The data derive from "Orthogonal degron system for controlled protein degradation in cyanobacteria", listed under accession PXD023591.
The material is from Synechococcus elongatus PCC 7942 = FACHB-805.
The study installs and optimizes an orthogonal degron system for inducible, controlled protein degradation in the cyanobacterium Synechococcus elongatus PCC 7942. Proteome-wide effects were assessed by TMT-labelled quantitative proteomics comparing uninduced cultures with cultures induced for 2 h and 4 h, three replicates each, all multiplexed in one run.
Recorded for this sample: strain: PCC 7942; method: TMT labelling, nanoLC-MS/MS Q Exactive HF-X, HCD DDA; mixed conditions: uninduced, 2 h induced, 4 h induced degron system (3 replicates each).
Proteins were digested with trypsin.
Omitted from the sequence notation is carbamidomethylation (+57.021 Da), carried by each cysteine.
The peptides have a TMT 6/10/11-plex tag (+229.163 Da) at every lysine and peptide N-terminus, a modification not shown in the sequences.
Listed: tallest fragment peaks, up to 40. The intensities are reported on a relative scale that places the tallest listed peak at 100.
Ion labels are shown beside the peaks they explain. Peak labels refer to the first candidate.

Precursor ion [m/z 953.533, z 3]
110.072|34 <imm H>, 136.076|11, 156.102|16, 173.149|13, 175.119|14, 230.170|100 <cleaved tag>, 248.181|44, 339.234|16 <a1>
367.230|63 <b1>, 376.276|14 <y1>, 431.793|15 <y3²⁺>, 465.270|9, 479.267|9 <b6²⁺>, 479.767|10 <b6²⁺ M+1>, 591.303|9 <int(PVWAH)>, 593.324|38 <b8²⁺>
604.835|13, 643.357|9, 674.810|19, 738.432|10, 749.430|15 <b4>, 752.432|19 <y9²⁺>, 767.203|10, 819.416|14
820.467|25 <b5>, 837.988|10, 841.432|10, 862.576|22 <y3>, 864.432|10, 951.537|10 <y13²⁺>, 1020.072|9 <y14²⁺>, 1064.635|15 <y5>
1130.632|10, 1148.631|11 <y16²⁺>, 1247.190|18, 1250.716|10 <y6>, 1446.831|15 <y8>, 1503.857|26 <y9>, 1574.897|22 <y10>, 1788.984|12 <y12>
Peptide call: HPVWAHLDVAGPVWSDKEK [confident]
PTMs: only the fixed ones
Elemental formula: C125[13C]12H207N30[15N]3O33
Calculated mass: 2857.5848 Da
Share of listed intensity explained: 69%
Cleavages seen: 14 of 18
Order not shown by the fragments: P2-V3, P12-V13, S15-D16, K17-E18